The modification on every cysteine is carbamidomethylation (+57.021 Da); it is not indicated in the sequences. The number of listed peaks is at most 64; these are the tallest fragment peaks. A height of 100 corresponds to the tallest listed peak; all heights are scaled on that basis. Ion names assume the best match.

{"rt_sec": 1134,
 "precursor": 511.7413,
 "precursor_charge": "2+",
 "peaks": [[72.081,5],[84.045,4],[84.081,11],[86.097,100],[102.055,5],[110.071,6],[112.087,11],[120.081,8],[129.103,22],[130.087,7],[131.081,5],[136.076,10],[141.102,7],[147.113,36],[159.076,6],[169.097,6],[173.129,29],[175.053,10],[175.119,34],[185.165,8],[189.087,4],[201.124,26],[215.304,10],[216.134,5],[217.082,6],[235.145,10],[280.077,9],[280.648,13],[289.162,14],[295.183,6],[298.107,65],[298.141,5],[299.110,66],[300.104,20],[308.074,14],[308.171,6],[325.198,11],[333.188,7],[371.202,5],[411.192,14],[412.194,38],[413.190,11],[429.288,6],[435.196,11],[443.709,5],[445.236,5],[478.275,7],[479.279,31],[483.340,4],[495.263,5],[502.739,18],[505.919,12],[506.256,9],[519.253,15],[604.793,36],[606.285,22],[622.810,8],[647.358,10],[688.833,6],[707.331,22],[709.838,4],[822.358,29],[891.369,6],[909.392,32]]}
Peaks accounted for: {"y1": 175.119, "y3": 333.188, "y5": 519.253, "y6": 606.285, "y7": 707.331, "y8": 822.358, "y9": 909.392, "b2": 201.124, "b3-18": 298.141, "a2": 173.129, "prec-18(2+)": 502.739, "immonium E-18": 84.045, "immonium L/I": 86.097, "immonium E": 102.055, "immonium R-17": 112.087}
Assignment: ISDTSGESAR - high
Modified residues: none; Elemental formula: C39H67N13O19; Precursor error: +0.4 ppm; Matched intensity: 36%; Bond coverage: 7 of 9; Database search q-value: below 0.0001; Organism: Ectocarpus siliculosus; Measured neutral mass: 1021.468 Da; Order not shown by the fragments: G6-E7, S8-A9

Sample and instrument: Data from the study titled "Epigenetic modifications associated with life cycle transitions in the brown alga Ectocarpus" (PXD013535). Organism: Ectocarpus siliculosus. Sample details: strain: Ec32; material: histones from isolated nuclei; extract: acid-extracted histones, SDS-PAGE gel band, protease digest. enzyme=trypsin. Peptides were fragmented with HCD and the spectra were recorded on Q Exactive HF-X.